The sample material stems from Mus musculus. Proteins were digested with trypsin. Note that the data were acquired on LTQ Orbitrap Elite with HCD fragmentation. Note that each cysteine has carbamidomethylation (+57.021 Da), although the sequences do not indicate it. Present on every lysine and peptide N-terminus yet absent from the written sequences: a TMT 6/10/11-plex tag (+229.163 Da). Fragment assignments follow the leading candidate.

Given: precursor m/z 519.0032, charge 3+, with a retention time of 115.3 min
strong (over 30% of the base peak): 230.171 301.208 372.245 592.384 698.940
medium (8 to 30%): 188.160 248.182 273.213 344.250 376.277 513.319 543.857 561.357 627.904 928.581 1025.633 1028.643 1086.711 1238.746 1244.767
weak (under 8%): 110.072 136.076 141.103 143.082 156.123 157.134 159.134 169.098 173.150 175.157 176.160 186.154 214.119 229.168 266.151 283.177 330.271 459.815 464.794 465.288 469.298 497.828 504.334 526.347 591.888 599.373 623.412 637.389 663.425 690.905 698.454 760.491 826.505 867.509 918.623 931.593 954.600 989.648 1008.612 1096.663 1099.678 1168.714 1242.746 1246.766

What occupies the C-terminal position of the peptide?
K = lysine.

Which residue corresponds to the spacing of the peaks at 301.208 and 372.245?
Subtraction gives 71.037, which matches the residue mass of alanine (A) (71.037).

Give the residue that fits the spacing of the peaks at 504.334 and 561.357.
The spacing of 57.023 matches glycine (G), whose residue mass is 57.021.

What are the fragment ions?
376.277 y1, 504.334 y2, 561.357 y3, 918.623 y4, 459.815 y4++, 989.648 y5, 1086.711 y6, 543.857 y6++, 592.384 y7++, 627.904 y8++, 301.208 b1, 372.245 b2, 469.298 b3, 637.389 b5, 497.828 b6++, 273.213 a1, 344.250 a2, 141.103 int. AP-CO, 169.098 int. AP, 266.151 int. APP, 623.412 int. PPAK, 230.171 intact tag

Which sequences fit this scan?
AAPPAKGQK
Confidence: secure, 99%

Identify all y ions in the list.
y1, y2, y3, y4, y5, y6, y7 and y8.

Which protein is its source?
Large ribosomal subunit protein eL14 (Rpl14, Q9CR57), residues 190 to 198; the same sequence is also encoded elsewhere (other genes: 1).

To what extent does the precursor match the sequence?
By calculation the m/z is 519.0027, which means an error of +1.0 ppm.

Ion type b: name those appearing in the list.
b1, b2, b3, b5 and b6.